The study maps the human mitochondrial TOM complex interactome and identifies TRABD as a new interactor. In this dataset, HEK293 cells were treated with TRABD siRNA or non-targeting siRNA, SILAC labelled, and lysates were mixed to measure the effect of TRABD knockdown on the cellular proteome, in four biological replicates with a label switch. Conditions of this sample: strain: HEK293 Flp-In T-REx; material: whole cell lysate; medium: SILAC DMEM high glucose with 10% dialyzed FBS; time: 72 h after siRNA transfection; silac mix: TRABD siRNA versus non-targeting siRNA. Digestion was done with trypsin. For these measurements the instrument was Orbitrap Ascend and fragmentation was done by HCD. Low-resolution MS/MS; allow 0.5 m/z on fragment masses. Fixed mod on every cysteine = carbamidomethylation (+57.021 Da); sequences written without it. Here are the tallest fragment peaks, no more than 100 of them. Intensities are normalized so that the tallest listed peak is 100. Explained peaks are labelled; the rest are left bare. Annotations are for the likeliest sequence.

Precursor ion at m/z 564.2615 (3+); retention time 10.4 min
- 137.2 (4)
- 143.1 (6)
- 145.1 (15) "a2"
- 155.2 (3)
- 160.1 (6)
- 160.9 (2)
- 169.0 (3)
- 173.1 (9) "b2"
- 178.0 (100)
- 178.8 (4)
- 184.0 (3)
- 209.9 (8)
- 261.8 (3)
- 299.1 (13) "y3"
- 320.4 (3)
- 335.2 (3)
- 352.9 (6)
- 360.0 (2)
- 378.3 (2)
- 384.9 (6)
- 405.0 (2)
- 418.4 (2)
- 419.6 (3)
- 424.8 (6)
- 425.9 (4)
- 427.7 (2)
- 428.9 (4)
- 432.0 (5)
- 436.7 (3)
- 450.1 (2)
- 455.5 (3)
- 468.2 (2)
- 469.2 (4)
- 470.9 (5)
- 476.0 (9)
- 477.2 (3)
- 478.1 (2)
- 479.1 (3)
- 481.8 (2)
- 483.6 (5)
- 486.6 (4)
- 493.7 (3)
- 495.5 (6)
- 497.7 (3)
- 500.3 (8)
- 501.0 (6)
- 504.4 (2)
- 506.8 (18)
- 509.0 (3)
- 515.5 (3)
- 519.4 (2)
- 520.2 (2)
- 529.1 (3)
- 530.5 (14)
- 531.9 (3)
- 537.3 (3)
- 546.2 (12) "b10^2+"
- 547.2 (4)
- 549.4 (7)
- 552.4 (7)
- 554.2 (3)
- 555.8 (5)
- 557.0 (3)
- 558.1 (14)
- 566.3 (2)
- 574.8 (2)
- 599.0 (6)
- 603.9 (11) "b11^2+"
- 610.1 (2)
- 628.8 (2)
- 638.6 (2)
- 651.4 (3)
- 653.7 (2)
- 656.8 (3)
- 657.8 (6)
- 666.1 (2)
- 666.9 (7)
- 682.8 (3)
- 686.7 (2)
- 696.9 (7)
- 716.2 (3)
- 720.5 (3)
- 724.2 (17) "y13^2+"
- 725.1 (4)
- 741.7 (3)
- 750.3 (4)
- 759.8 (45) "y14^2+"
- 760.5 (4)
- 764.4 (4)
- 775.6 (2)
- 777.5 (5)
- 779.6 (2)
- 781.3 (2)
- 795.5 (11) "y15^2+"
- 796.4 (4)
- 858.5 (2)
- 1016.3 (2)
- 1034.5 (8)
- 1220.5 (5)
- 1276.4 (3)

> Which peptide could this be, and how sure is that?
TAADK(+8)DR(+10)GEEDADGSK(+8), 99%

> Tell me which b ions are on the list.
b2, b10 and b11.

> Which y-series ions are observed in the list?
y3, y13, y14 and y15.

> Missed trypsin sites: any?
No, none.

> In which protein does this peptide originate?
Eukaryotic translation initiation factor 4 gamma 1 (EIF4G1, Q04637), residues 741 to 756.